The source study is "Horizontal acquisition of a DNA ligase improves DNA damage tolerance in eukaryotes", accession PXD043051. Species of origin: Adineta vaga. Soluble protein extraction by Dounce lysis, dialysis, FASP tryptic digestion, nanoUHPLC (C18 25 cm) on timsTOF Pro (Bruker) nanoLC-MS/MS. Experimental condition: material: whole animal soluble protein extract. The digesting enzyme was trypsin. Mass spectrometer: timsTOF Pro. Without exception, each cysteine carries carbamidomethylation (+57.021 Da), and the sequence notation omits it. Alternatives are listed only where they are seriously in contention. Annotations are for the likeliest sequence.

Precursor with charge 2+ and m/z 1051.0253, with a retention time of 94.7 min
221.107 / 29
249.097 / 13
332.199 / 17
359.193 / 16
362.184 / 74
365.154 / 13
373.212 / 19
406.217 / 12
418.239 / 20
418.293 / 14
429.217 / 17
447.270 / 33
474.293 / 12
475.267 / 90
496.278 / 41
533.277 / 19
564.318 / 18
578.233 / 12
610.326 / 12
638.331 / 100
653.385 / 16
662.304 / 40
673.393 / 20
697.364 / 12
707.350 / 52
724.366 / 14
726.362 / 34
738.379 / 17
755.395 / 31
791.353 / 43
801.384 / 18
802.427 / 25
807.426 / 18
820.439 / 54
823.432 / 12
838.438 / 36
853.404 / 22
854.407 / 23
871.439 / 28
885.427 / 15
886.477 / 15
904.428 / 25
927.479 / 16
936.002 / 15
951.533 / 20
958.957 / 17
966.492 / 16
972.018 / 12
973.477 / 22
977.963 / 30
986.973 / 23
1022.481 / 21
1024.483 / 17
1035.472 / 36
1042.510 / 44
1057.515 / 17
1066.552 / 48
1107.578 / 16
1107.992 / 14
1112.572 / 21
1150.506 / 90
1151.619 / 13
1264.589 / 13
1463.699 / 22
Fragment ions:
- 418.239: y3
- 533.277: y4
- 662.304: y5
- 791.353: y6
- 904.428: y7
- 1035.472: y8
- 1150.506: y9
- 1463.699: y12
- 249.097: b2
- 362.184: b3
- 475.267: b4
- 638.331: b5
- 838.438: b7
- 951.533: b8
- 1066.552: b9
- 977.963: b16²⁺
- 986.973: y16-NH3²⁺
- 707.350: b6-H2O
- 820.439: b7-H2O
- 221.107: a2
- 447.270: a4
- 1042.510: precursor-NH3²⁺
ID: (-17.03)-QHLIYSLLDMIEEDRDK [0.99]
Mods: cyclisation to pyroglutamate on the N-terminus
Calculated monoisotopic mass: 2100.0198 Da
Precursor mass error: +7.8 ppm
Bonds covered: 13 of 16
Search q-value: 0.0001
Precursor neutral mass: 2100.036 Da